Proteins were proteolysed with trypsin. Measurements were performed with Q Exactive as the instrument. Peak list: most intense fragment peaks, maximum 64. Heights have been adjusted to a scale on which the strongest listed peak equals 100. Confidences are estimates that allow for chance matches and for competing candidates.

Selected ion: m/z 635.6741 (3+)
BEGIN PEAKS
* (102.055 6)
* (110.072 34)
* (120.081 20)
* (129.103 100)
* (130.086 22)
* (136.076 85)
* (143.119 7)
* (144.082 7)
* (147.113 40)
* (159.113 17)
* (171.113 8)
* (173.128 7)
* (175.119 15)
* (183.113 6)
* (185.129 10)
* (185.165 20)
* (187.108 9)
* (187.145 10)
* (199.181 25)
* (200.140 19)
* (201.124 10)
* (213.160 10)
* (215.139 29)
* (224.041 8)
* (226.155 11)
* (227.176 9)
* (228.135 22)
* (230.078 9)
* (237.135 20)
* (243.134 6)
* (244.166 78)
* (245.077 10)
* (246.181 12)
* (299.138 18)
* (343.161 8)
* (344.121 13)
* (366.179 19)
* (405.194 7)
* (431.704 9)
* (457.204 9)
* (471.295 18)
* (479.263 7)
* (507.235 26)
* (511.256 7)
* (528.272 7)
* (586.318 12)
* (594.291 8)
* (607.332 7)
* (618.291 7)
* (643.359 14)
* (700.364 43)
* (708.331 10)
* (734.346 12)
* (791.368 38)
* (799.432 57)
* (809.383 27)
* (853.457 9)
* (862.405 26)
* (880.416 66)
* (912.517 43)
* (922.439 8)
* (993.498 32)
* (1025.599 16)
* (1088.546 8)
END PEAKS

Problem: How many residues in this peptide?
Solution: It contains 18 residues.

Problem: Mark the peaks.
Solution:
- y_1 +K, 147.113
- y_2 +P, 244.166
- y_5 +GGL, 471.295
- y_6 +D, 586.318
- y_7 +N, 700.364
- y_8 +V, 799.432
- y_9 +I, 912.517
- y_10 +I, 1025.599
- b_2 +VH, 237.135
- b_3 +E, 366.179
- b_4 +I, 479.263
- b_5 +D, 594.291
- b_6 +N, 708.331
- b_7 +T, 809.383
- b_7++, 405.194
- b_8 +A, 880.416
- b_9 +I, 993.498
- y_1-H2O, 129.103
- y_1-NH3, 130.086
- y_2-H2O, 226.155
- b_7-H2O, 791.368
- b_8-H2O, 862.405
- b_8-H2O++, 431.704
- int GL-CO, 143.119
- int GL, 171.113
- int AI, 185.129
- int IV-CO, 185.165
- int II-CO, 199.181
- int IV, 213.160
- int EI-CO, 215.139
- int II, 227.176
- int GGL, 228.135
- int DN, 230.078
- int EI, 243.134
- int IDN, 343.161
- int NDGG, 344.121
- immonium E, 102.055
- immonium H, 110.072

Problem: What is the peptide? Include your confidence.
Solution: VHEIDNTAIIVNDGGLPK
Certainty: 99%

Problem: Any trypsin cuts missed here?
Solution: Zero missed sites.

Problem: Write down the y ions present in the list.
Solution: y1, y2, y5, y6, y7, y8, y9 and y10.

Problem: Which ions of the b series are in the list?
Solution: b2, b3, b4, b5, b6, b7, b8 and b9.

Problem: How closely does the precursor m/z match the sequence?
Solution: Calculated m/z: 635.6741; error: +0.1 ppm.